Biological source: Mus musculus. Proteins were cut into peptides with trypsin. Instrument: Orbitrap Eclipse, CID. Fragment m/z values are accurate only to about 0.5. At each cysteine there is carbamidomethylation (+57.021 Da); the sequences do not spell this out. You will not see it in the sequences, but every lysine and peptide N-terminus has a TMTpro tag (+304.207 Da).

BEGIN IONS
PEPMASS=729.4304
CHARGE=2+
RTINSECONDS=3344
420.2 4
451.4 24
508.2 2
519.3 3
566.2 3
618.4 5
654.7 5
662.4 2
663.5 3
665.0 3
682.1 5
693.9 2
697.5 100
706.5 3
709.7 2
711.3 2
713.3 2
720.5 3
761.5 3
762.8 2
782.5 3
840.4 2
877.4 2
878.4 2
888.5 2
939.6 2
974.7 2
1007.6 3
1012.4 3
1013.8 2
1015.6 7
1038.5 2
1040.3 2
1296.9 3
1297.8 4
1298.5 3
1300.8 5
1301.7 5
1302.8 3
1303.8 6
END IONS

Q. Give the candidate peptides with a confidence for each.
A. DVVLM(+15.99)EK, 98%

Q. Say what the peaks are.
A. 420.2 b1, 451.4 y1, 519.3 b2, 618.4 b3, 720.5 precursor-18(2+), 840.4 y4, 878.4 b5, 939.6 y5, 1007.6 b6